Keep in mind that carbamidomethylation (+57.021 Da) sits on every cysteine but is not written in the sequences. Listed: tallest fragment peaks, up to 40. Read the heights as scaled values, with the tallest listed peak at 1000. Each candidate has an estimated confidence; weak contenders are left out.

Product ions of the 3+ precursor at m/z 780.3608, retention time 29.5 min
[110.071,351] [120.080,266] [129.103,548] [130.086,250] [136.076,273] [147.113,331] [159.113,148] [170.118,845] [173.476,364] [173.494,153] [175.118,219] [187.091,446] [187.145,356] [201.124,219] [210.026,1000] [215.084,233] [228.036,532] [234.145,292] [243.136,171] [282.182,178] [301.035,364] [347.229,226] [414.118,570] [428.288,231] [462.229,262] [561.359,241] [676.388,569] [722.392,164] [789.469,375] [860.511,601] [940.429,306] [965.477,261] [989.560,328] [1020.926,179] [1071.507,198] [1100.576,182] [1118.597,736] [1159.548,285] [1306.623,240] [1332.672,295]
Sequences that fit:
1) ISVCDEDK[hydroxyisobutyryl]FGHNEFIGETR (35%)
2) another sequence or form (65%)
Peak labels: 175.12 = y(1), 462.23 = y(4), 722.39 = y(6), 965.48 = y(8), 1159.55 = y(10), 1306.62 = y(11), 940.43 = y(15)(2+), 201.12 = b(2), 282.18 = b(3)-H2O, 110.07 = immonium H, 120.08 = immonium F

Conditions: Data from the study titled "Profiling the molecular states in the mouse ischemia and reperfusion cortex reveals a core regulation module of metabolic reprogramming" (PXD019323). Material from Mus musculus was analysed. The study examines how lactate accumulating during the ischemia stage of ischemic stroke affects brain injury through protein lysine lactylation. Label-free proteome and lactylproteome profiling compared mouse ischemic cortex from sham mice, mice after 6 h ischemia, and mice after 1.5 h ischemia plus 24 h reperfusion, with three replicates per group. Protein cleavage by trypsin. The peptide ions were fragmented by HCD; the mass spectrometer was Q Exactive Plus.